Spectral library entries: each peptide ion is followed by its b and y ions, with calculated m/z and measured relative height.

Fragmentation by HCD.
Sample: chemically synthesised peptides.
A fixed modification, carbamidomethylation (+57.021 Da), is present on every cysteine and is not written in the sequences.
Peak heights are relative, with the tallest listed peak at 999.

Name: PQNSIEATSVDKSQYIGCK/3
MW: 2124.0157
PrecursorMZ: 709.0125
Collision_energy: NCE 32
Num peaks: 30
147.113 351 y1
226.119 999 b2
307.143 217 y2
340.162 294 b3
364.165 788 y3
427.194 240 b4
477.249 232 y4
492.253 130 y8++
540.278 140 b5
549.766 92 y9++
640.312 257 y5
642.816 133 y11++
669.320 191 b6
679.333 132 b13++
693.340 152 y12++
728.859 165 y13++
740.357 146 b7
768.371 162 y6
793.380 287 y14++
841.405 104 b8
849.922 122 y15++
855.403 520 y7
893.438 239 y16++
950.459 561 y17++
983.498 172 y8
1014.489 162 y18++
1098.525 284 y9
1197.593 103 y10
1284.625 100 y11
1385.673 102 y12

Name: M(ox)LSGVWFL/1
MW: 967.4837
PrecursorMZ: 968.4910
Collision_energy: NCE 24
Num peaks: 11
261.127 155 b2
279.170 35 y2
348.159 56 b3
405.180 132 b4
465.250 201 y3
504.249 999 b5
564.318 36 y4
621.340 65 y5
690.328 920 b6
708.372 127 y6
837.396 541 b7

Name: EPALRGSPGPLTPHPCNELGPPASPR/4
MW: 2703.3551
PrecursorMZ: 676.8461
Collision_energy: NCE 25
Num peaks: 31
175.119 33 y1
227.103 22 b2
264.150 75 y5++
272.172 35 y2
312.677 999 y6++
341.188 220 y7++
359.204 45 y3
397.730 38 y8++
430.241 54 y4
481.756 19 b10++
527.294 931 y5
588.822 90 b12++
599.288 28 y11++
613.977 74 y17+++
624.346 410 y6
647.814 54 y12++
665.335 185 y19+++
675.339 73 b19+++
681.368 736 y7
716.344 58 y13++
764.870 121 y14++
765.387 124 y22+++
794.452 58 y8
815.394 96 y15++
871.936 82 y16++
920.462 114 y17++
948.973 82 y18++
955.963 57 b18++
997.499 37 y19++
1012.505 48 b19++
1041.015 108 y20++

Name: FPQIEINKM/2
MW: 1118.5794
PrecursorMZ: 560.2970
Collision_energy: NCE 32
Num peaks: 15
150.058 347 y1
245.128 277 b2
278.153 350 y2
373.187 279 b3
392.196 267 y3
486.271 170 b4
486.763 999 y8++
505.280 156 y4
615.314 261 b5
634.323 295 y5
728.398 129 b6
747.407 440 y6
842.441 128 b7
875.466 318 y7
972.518 155 y8

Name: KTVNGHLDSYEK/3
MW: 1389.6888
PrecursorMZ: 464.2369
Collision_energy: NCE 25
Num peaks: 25
147.113 159 y1
230.150 18 b2
276.155 41 y2
319.174 179 b6++
329.218 11 b3
375.716 47 b7++
377.685 26 y6++
433.230 78 b8++
439.219 22 y3
446.214 77 y7++
474.725 49 y8++
476.746 43 b9++
500.283 23 b5
526.251 120 y4
531.746 195 y9++
558.278 70 b10++
581.280 353 y10++
622.799 246 b11++
631.804 999 y11++
637.342 69 b6
641.278 255 y5
754.362 271 y6
891.421 13 y7
948.442 37 y8
1062.485 92 y9

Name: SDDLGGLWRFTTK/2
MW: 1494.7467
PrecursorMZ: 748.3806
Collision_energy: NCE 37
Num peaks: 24
147.113 173 y1
203.066 359 b2
248.160 154 y2
318.093 999 b3
349.208 61 y3
431.177 15 b4
488.199 25 b5
496.277 63 y4
504.785 27 y8++
533.296 97 y9++
545.220 35 b6
589.838 115 y10++
647.351 70 y11++
652.378 120 y5
658.304 13 b7
675.328 9 b12++
838.457 245 y6
1000.485 62 b9
1008.562 272 y8
1065.584 876 y9
1147.553 28 b10
1178.668 107 y10
1248.601 27 b11
1293.695 45 y11

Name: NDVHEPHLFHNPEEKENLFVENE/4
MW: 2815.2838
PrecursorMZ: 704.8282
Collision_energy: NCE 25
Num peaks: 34
148.060 838 y1
230.077 268 b2
262.103 999 y2
329.146 159 b3
391.146 176 y3
415.183 70 b7++
447.543 65 b11+++
466.204 167 b4
471.725 67 b8++
490.214 114 y4
522.908 154 b13+++
595.247 524 b5
613.789 207 b10++
651.634 81 b16+++
670.810 751 b11++
689.649 94 b17+++
690.320 99 y11++
727.343 490 b18+++
750.367 47 y6
776.366 887 b19+++
783.858 217 b13++
784.369 91 y19+++
809.389 708 b20+++
848.379 340 b14++
852.403 722 b21+++
912.427 63 b15++
942.443 71 b8
976.948 153 b16++
1033.969 102 b17++
1089.511 114 b9
1090.511 185 b18++
1164.046 89 b19++
1213.580 48 b20++
1226.570 49 b10

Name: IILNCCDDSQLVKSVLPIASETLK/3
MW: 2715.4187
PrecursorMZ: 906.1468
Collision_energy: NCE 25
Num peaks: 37
147.113 27 y1
227.175 999 b2
260.197 19 y2
340.259 224 b3
361.245 36 y3
429.750 130 y8++
454.302 114 b4
486.292 84 y9++
577.319 36 y5
614.333 60 b5
643.390 169 y12++
648.356 55 y6
692.924 38 y13++
749.466 37 y14++
761.440 20 y7
813.495 20 y15++
823.897 60 b14++
857.011 74 y16++
858.493 766 y8
873.432 51 b15++
914.525 75 y17++
929.974 75 b16++
971.577 387 y9
972.038 131 y18++
1004.418 19 b8
1052.054 317 y19++
1070.646 55 y10
1132.069 339 y20++
1157.678 116 y11
1189.091 648 y21++
1219.508 29 b10
1245.633 748 y22++
1285.773 59 y12
1302.175 28 y23++
1332.592 32 b11
1384.841 19 y13
1431.661 38 b12

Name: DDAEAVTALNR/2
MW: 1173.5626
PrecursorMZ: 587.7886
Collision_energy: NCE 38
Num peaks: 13
175.119 235 y1
231.061 953 b2
289.162 101 y2
302.098 444 b3
402.246 155 y3
431.141 164 b4
473.283 278 y4
502.178 95 b5
574.331 999 y5
673.399 769 y6
744.436 992 y7
873.479 346 y8
944.516 109 y9